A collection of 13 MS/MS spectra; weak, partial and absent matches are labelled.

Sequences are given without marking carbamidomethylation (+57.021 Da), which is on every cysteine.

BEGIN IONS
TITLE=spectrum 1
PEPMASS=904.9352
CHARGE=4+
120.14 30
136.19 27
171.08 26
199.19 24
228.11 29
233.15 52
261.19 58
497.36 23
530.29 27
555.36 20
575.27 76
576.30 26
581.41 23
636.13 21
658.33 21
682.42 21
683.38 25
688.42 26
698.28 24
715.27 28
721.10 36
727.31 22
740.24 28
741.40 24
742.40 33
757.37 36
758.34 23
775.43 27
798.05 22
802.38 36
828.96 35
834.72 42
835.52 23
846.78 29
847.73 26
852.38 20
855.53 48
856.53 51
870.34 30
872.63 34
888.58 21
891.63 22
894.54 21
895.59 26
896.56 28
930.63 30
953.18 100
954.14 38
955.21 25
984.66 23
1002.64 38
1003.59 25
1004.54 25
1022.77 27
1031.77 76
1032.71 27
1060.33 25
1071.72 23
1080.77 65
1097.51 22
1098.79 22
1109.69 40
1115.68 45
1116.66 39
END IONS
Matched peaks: 120.14 is imm. F, 233.15 is a2, 261.19 is b2, 555.36 is y10-H3PO4++, 575.27 is y5, 576.30 is y5 13C, 682.42 is y12++ or y19-H2O+++, 688.42 is y19+++ or y20-H3PO4+++, 721.10 is y20+++, 742.40 is y6, 757.37 is y7-H3PO4 or b7-H2O, 775.43 is b7, 855.53 is y7, 872.63 is y25+++, 888.58 is b8, 894.54 is y8-H3PO4, 896.56 is b18-H2O++, 953.18 is y17++, 984.66 is b9-H2O, 1002.64 is b9, 1031.77 is y20-H3PO4++ or y19++, 1060.33 is y21-H3PO4++, 1071.72 is y20-H2O++, 1080.77 is y20++, 1115.68 is b10, 1116.66 is b10 13C
Call: LFLGDQTINLPTSGPGTPDSIEGVSQHLS[Phospho]PESSR, 0.98
Molecular formula: C152H243N42O58P; Monoisotopic mass: 3615.7094 Da; Precursor error: +0.6 ppm; Matched intensity: 50%; Protein: Bridge-like lipid transfer protein family member 1 (BLTP1, Q2LD37); Order taken from the database: L1-F2, L3-T7, P11-G14, P15-T17, P18-H27, P30-R34

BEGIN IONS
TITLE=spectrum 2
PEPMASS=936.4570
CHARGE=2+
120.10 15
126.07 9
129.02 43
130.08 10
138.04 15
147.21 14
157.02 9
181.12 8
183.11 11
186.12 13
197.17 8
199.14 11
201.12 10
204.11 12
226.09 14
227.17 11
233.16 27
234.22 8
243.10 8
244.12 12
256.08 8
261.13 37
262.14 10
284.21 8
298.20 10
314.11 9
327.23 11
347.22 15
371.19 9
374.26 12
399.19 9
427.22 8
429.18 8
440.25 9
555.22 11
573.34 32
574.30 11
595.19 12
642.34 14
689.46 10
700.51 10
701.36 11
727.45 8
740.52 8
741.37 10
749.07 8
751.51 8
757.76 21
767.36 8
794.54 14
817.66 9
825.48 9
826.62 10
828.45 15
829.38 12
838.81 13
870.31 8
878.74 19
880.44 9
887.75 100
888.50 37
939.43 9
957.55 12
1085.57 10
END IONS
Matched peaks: 120.10 is imm. F, 129.02 is y1-H2O, 147.21 is y1, 233.16 is a2, 261.13 is b2, 347.22 is y3, 374.26 is b3, 573.34 is y5, 574.30 is y5 13C, 642.34 is y6-H3PO4, 689.46 is b6, 740.52 is y6, 828.45 is y8-H3PO4, 887.75 is precursor-H3PO4++, 957.55 is y9-H3PO4, 1085.57 is y10-H3PO4
Call: LFLEGEKESVS[Phospho]PESLK, 0.95
Molecular formula: C80H131N18O31P; Monoisotopic mass: 1870.8965 Da; Precursor error: +1.6 ppm; Matched intensity: 42%; Protein: Synaptotagmin-4 (SYT4, Q9H2B2); Order taken from the database: L1-F2, E4-E6, K7-V10, P12-E13, S14-L15

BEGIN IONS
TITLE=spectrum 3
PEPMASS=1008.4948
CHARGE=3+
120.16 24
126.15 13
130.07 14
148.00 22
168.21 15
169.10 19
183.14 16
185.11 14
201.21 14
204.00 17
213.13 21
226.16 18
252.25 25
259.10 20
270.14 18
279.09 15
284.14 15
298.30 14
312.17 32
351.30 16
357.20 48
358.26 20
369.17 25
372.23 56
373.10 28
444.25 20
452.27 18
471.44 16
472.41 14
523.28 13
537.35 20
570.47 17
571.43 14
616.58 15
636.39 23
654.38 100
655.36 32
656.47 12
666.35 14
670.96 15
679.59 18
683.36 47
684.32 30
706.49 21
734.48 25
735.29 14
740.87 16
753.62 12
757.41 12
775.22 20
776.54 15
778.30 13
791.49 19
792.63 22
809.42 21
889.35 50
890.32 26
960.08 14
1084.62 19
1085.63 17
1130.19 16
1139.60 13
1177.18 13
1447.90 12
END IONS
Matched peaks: 120.16 is imm. F, 130.07 is y1-NH3, 168.21 is b3-H3PO4++, 357.20 is y3, 444.25 is y4, 636.39 is y6-H2O, 654.38 is y6, 655.36 is y6 13C, 666.35 is b13-H3PO4++, 706.49 is b13-H2O++, 753.62 is y7, 791.49 is b7-H3PO4, 889.35 is b7, 890.32 is b7 13C, 960.08 is b26+++, 1084.62 is y10
Call: HKS[Phospho]DVEIPATVTAFSFEDDTVPLSPLK, 0.50 / HKSDVEIPATVT[Phospho]AFSFEDDTVPLSPLK, 0.25 / HKSDVEIPAT[Phospho]VTAFSFEDDTVPLSPLK, 0.20
The peaks do not settle the modification site.
Protein: Gamma-adducin (ADD3, Q9UEY8)

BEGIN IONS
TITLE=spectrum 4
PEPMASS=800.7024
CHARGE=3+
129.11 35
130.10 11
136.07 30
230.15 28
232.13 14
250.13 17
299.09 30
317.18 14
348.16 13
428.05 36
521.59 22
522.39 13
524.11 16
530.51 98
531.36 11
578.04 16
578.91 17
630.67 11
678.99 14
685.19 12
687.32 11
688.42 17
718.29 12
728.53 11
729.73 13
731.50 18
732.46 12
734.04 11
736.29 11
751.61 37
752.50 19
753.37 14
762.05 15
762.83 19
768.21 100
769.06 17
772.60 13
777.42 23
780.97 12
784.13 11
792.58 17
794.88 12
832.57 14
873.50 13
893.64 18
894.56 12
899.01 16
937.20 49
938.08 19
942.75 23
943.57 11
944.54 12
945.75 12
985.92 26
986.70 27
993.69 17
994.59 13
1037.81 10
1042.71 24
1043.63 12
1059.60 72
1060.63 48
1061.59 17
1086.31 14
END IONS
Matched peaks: no ion series assigned
Call: no confident match

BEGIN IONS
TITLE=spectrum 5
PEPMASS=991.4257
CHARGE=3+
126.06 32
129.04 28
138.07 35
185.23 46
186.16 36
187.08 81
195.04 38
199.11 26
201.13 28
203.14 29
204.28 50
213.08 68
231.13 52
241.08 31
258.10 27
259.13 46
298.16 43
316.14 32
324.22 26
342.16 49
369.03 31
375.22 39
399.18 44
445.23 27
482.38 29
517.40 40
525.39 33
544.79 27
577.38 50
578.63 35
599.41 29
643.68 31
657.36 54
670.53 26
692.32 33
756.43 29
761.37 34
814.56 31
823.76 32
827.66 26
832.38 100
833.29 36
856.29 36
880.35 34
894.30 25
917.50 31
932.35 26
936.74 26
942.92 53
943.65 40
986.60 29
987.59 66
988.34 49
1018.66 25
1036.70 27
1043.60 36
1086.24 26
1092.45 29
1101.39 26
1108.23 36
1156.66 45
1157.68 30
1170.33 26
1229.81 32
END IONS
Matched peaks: 203.14 is a2, 231.13 is b2, 375.22 is y3, 577.38 is y5, 692.32 is y6, 761.37 is y7-H3PO4, 832.38 is y8-H3PO4, 833.29 is y8-H3PO4 13C, 1036.70 is y19-H3PO4++, 1043.60 is y9, 1092.45 is b20-H3PO4++, 1156.66 is y11-H3PO4
Call: ETEGEEQAQLLHVSS[Phospho]PNLAS[Phospho]DSDLSR, 0.80 / ETEGEEQAQLLHVS[Phospho]SPNLAS[Phospho]DSDLSR, 0.20
The peaks do not settle the modification site.
Protein: Potassium voltage-gated channel subfamily A member 1 (KCNA1, Q09470)

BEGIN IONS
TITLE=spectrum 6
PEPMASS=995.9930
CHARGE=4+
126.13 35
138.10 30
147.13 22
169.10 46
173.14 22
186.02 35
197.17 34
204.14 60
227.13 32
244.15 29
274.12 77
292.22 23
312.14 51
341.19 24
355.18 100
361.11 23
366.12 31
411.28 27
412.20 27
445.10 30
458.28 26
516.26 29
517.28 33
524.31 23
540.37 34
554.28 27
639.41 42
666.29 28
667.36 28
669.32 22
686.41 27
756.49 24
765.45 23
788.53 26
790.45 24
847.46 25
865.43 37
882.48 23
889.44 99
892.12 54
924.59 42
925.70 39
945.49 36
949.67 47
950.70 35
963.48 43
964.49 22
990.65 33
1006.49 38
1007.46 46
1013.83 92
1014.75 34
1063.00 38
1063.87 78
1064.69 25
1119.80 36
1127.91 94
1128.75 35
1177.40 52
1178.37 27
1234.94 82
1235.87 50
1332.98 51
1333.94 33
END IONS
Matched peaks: no ion series assigned
Call: no reliable match

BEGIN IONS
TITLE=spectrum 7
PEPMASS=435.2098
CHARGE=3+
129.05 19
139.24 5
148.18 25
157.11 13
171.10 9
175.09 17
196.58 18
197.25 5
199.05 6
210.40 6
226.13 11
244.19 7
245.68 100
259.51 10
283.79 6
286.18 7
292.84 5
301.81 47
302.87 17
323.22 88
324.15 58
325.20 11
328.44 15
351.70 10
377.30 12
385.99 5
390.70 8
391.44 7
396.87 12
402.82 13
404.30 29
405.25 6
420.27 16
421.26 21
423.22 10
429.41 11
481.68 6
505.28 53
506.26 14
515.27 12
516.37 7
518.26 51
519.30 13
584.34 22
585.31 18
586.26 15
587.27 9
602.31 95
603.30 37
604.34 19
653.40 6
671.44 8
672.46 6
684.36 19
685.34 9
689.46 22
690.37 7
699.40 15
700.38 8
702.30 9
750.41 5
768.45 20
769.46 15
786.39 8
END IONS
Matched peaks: 157.11 is y1-H2O, 175.09 is y1, 226.13 is b2-H3PO4, 259.51 is b5-H3PO4++ or b4++, 286.18 is y2-NH3, 292.84 is y5-H2O++, 301.81 is y5++, 323.22 is b3-H3PO4, 402.82 is precursor-H3PO4+++, 404.30 is y3, 405.25 is y3 13C, 420.27 is b4-H3PO4, 421.26 is b3, 429.41 is precursor-H2O+++, 505.28 is y4, 506.26 is y4 13C, 518.26 is b4, 519.30 is b4 13C, 602.31 is y5, 603.30 is y5 13C, 684.36 is b6-H2O, 685.34 is b6-H2O 13C, 689.46 is y6, 690.37 is y6 13C, 702.30 is b6, 786.39 is y7
Call: RS[Phospho]PPPSPTTQR, 0.99
Molecular formula: C51H87N18O20P; Monoisotopic mass: 1302.6082 Da; Precursor error: -0.5 ppm; Matched intensity: 53%; Protein: Dynamin-3 (DNM3, Q9UQ16); Order taken from the database: R1-P3, T9-Q10

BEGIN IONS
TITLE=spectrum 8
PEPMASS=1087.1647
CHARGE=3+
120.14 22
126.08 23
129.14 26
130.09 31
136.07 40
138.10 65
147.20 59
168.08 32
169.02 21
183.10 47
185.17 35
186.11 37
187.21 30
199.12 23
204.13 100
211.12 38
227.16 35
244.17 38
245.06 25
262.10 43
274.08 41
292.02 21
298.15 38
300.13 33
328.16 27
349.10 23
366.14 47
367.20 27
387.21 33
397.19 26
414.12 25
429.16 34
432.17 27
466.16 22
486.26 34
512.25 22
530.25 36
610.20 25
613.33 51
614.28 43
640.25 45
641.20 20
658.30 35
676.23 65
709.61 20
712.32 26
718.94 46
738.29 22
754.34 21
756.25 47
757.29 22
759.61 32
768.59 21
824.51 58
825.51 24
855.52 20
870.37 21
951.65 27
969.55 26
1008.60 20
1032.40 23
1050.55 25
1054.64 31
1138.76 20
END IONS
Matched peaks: no ion series assigned
Call: unidentified

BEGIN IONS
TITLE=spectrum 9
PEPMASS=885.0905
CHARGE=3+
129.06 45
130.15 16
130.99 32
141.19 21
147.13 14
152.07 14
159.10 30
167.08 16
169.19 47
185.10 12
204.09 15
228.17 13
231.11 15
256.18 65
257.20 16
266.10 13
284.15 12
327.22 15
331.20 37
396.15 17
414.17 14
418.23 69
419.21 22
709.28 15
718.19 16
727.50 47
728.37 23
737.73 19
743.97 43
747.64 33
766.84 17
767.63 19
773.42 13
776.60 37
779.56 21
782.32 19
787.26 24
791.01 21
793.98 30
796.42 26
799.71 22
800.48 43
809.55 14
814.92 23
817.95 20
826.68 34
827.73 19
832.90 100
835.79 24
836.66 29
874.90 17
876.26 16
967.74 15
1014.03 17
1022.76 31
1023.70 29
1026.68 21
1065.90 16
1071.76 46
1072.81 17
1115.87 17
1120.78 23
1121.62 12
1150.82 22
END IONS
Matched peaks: 129.06 is y1-H2O or b3++, 130.99 is a2, 141.19 is b2-H2O, 147.13 is y1, 159.10 is b2, 228.17 is a3, 256.18 is b3, 327.22 is b4, 331.20 is y3, 396.15 is b5-H2O, 414.17 is b5, 418.23 is y4, 419.21 is y4 13C, 727.50 is y7, 728.37 is y7 13C, 747.64 is y20+++, 776.60 is y21+++, 791.01 is y14++, 796.42 is y8-H3PO4, 826.68 is y15++, 874.90 is y16++, 1022.76 is y18++, 1071.76 is y20-H3PO4++ or y19++, 1120.78 is y20++, 1150.82 is y22-H3PO4++
Call: SAPASPVQS[Phospho]PAKEAETKS[Phospho]PLVSPSK, 0.70 / SAPAS[Phospho]PVQSPAKEAETKS[Phospho]PLVSPSK, 0.10 / SAPASPVQS[Phospho]PAKEAET[Phospho]KSPLVSPSK, 0.05 / SAPASPVQSPAKEAET[Phospho]KS[Phospho]PLVSPSK, 0.05
The peaks do not settle the modification site.
Protein: Beta-adducin (ADD2, P35612)

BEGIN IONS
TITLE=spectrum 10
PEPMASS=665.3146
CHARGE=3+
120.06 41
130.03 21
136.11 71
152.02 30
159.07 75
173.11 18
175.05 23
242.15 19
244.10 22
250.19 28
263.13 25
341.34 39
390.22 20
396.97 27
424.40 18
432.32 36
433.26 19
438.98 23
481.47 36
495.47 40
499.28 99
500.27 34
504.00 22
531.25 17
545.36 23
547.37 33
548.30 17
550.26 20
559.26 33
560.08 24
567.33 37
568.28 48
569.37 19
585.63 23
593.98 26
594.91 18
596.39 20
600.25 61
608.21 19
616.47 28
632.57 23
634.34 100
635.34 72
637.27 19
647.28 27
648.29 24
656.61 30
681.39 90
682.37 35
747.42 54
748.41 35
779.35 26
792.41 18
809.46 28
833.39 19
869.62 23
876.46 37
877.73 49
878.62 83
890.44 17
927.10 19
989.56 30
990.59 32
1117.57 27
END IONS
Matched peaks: 120.06 is imm. F, 159.07 is b2, 173.11 is y3++, 175.05 is y1, 250.19 is y5++, 390.22 is y7++, 438.98 is b8-H3PO4++, 495.47 is b9-H3PO4++, 499.28 is y5, 500.27 is y5 13C, 531.25 is b5-H3PO4, 559.26 is b10-H3PO4++, 568.28 is y6-H3PO4, 569.37 is y6-H3PO4 13C, 608.21 is b10++, 681.39 is y7-H3PO4, 682.37 is y7-H3PO4 13C, 779.35 is y7, 809.46 is y8-H3PO4 or b7-H2O, 869.62 is y15-H3PO4++, 876.46 is b8-H3PO4, 890.44 is y8-NH3, 989.56 is b9-H3PO4, 1117.57 is b10-H3PO4
Call: ASFS[Phospho]RPTFLQLS[Phospho]PGGLR, 0.70 / ASFSRPT[Phospho]FLQLS[Phospho]PGGLR, 0.25 / AS[Phospho]FSRPTFLQLS[Phospho]PGGLR, 0.05
The peaks do not settle the modification site.
Protein: Protein phosphatase 1J (PPM1J, Q5JR12)

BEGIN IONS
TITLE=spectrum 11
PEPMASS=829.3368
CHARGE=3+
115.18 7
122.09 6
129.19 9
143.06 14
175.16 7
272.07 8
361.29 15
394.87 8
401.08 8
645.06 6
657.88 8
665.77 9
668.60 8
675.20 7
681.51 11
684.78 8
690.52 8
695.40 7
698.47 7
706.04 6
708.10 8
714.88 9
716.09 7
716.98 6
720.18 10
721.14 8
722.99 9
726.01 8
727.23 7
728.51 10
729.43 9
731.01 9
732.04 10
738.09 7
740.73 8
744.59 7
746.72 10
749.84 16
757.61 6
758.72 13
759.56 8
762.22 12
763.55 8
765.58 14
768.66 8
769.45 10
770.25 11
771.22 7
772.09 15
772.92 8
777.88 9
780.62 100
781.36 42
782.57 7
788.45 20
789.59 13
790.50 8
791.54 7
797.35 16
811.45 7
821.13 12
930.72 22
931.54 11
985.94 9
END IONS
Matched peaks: no ion series assigned
Call: unassigned

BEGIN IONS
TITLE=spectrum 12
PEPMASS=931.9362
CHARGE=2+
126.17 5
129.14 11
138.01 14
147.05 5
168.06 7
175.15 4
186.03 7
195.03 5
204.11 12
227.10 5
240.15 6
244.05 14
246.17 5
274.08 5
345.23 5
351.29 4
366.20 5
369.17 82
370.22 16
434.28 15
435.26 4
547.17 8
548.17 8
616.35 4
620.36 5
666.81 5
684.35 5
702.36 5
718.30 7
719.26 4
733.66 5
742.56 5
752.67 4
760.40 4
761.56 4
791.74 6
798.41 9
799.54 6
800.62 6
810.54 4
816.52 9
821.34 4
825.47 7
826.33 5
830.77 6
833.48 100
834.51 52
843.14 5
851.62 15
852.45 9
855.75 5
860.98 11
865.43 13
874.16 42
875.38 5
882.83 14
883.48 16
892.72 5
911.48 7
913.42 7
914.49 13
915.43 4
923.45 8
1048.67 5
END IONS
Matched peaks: 129.14 is y1-H2O, 147.05 is y1, 227.10 is b2-NH3, 244.05 is b2, 246.17 is y2, 345.23 is b3, 434.28 is y4, 435.26 is y4 13C, 547.17 is y5, 616.35 is b6-H3PO4, 684.35 is y6, 798.41 is y7, 799.54 is y7 13C, 825.47 is y15-H3PO4++, 865.43 is y15-H2O++, 874.16 is y15++, 882.83 is precursor-H3PO4++, 911.48 is y8, 1048.67 is y9
Call: DQTTS[Phospho]TTHINHISTVK, 0.40 / DQTTST[Phospho]THINHISTVK, 0.25 / DQTT[Phospho]STTHINHISTVK, 0.20 / DQTTSTT[Phospho]HINHISTVK, 0.10
The peaks do not settle the modification site.
Protein: Protein FAM171B (FAM171B, Q6P995)

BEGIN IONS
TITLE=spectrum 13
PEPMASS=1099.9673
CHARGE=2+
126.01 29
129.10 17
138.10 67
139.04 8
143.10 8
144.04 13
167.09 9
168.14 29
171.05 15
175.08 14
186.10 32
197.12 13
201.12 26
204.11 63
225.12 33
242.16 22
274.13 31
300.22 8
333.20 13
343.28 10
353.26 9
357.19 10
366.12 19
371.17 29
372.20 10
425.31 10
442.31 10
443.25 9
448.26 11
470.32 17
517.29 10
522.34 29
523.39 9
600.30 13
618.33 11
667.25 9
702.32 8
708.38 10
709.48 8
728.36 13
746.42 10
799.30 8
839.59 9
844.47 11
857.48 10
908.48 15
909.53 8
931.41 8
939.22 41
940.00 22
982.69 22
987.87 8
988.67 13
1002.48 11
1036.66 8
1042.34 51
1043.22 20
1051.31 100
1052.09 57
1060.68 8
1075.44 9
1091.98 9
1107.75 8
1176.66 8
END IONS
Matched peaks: 175.08 is y1, 197.12 is a2, 225.12 is b2, 522.34 is y4, 523.39 is y4 13C, 667.25 is b6, 702.32 is y12++, 708.38 is y6, 908.48 is y8, 909.53 is y8 13C, 939.22 is y17-H3PO4++ or y16++, 982.69 is y18-H3PO4++, 1036.66 is y9, 1051.31 is precursor-H3PO4++, 1107.75 is y10, 1176.66 is y11-H3PO4
Call: HSPTEDEES[Phospho]AKAEADAYIR, 0.95
Molecular formula: C88H136N25O39P; Monoisotopic mass: 2197.9165 Da; Precursor error: +1.6 ppm; Matched intensity: 28%; Protein: Microtubule-associated protein 1B (MAP1B, P46821); Order taken from the database: H1-S2, P3-D6, E8-S9, A12-E13, A14-D15, A16-I18

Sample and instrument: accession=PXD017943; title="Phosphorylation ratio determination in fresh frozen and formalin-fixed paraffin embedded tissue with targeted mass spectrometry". The sample material stems from Homo sapiens. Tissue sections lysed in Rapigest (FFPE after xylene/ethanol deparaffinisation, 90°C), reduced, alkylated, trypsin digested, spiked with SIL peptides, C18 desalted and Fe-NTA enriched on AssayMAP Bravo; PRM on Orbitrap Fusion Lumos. Instrument used: Orbitrap Fusion Lumos. The fragment scans are low resolution (about ±0.5 m/z).